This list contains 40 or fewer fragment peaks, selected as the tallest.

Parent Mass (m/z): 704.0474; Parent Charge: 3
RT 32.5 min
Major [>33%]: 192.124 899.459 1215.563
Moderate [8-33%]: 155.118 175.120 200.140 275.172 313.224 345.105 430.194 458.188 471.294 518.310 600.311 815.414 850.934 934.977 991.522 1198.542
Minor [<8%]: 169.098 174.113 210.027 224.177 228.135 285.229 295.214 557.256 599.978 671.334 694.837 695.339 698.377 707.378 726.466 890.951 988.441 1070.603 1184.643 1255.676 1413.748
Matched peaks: y3 275.172, y5 471.294, y7 726.466, y10 1070.603, y11 1184.643, y12 1255.676, y14 1413.748, y14²⁺ 707.378, y16²⁺ 815.414, y17²⁺ 850.934, y18²⁺ 899.459, y18³⁺ 599.978, y19²⁺ 934.977, y20²⁺ 991.522, b3 313.224, y2-H2O 200.140, y18-NH3²⁺ 890.951, b2-H2O 224.177, b3-H2O 295.214, a3 285.229, precursor-NH3³⁺ 698.377, int. VGA 228.135, y18³⁺ isotope 600.311
Top candidate: KLAPASESAANTQDRVPVGAK (99%)
Theoretical neutral mass: 2109.1178 Da
Explained intensity: 46%
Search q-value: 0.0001
From protein: Cyanobacterial-type MPBQ/MSBQ methyltransferase (CHLRE_14g624350v5, Q6WEE4)
Location: 404-424
Taxon: Chlamydomonas reinhardtii
Precursor neutral mass: 2109.120 Da
Residues the ladder does not order: S6-E7, S8-A9, T12-D14, R15-V16, P17-V18, G19-K21

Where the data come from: Origin (species): Chlamydomonas reinhardtii. Proteins were digested with trypsin. Source instrument: Orbitrap Exploris 480.